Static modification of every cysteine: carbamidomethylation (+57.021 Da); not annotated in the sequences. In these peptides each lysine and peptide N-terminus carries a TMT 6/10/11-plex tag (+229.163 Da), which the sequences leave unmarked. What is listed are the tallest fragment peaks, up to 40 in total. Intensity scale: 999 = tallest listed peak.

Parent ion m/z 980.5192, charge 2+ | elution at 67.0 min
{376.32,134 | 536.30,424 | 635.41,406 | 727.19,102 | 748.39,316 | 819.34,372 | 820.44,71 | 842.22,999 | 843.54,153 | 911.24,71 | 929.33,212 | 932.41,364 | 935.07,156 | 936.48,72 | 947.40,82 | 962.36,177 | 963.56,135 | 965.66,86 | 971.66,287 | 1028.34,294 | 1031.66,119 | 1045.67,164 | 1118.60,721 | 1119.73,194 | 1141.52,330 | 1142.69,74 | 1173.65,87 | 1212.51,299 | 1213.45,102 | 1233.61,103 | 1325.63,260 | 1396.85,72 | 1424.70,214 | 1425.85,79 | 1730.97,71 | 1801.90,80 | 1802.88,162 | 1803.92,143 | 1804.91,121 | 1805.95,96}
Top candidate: SCSYDSVLALVCK (firm, 99%)
Calculated monoisotopic mass: 1959.0211 Da | Cleavages seen: 10 of 12 | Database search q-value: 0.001 | Protein match: Epidermal growth factor receptor kinase substrate 8 (EPS8, Q12929) | Position in protein: 142-154 | Peptide ends: one end was not made by the enzyme
Ion assignments: y1 +K 376.32, y3 +VC 635.41, y4 +L 748.39, y5 +A 819.34, y6 +L 932.41, y7 +V 1031.66, y8 +S 1118.60, y9 +D 1233.61, y10 +Y 1396.85, b4 727.19, b5 +D 842.22, b6 +S 929.33, b7 +V 1028.34, b8 +L 1141.52, b9 +A 1212.51, b10 +L 1325.63, b11 +V 1424.70, b6-H2O 911.24, y2 or a3 536.30, parent-H2O++ 971.66, y5 isotope 820.44, y8 isotope 1119.73, b8 isotope 1142.69, b9 isotope 1213.45, b11 isotope 1425.85

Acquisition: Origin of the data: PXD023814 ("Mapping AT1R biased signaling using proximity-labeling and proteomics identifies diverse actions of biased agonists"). Derived from Homo sapiens. The study maps proteins near the angiotensin II type 1 receptor (AT1R) after stimulation with six ligands of different bias (full agonist, partial agonist, G protein-biased and beta-arrestin-biased agonists) at 90 s, 10 min and 60 min, using APEX peroxidase proximity labeling in receptor-overexpressing cells. Biotinylated proteins were enriched and quantified by multiplexed TMT proteomics, with four independent experiments per time point. Recorded for this sample: material: cells (streptavidin-enriched proximity-labeled proteins); genotype: doxycycline-inducible AT1R-APEX overexpression; extract: biotin-streptavidin enrichment; method: TMT multiplexed labeling, Orbitrap. The peptides result from digestion with trypsin. The fragments were produced by CID. Fragment tolerance: 0.5 m/z.